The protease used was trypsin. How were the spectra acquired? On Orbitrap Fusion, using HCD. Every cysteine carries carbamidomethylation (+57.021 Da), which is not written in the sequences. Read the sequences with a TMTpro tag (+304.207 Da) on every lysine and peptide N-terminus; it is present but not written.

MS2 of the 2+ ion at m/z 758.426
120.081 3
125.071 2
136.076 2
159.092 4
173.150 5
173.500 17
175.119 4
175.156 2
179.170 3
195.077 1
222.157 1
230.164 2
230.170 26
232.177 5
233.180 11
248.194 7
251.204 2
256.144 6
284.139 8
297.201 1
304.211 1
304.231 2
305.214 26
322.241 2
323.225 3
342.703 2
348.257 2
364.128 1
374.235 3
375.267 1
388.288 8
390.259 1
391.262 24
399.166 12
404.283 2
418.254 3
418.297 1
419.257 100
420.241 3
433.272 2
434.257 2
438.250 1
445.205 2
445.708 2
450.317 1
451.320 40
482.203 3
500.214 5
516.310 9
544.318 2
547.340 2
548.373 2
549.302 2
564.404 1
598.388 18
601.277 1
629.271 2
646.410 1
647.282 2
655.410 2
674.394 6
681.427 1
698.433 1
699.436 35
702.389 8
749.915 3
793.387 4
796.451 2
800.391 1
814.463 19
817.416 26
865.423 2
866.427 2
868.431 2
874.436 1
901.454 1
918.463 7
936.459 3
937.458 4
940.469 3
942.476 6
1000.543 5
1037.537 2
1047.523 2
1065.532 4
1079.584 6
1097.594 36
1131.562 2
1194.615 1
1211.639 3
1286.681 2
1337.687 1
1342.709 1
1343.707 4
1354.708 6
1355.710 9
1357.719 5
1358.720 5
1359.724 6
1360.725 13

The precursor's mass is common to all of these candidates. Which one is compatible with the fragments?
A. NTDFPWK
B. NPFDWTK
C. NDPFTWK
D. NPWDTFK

Best fit: D

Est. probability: 0.99
Peaks accounted for: F immonium (120.081), W immonium (159.092), int(PW-CO) (256.144), int(PW) (284.139), whole tag (305.214), a1 (391.262), int(PWD) (399.166), b1 (419.257), y1 (451.320), int(PWDT) (500.214), b2 (516.310), y6 2+ (549.302), y2 (598.388), int(PWDTF) (647.282), a3 (674.394), y3-H2O (681.427), y3 (699.436), b3 (702.389), parent-NH3 2+ (749.915), y4-H2O (796.451), b4-NH3 (800.391), y4 (814.463), b4 (817.416), b5 (918.463), y5 (1000.543), a6 (1037.537), b6-H2O (1047.523), b6 (1065.532), y6-H2O (1079.584), y6 (1097.594)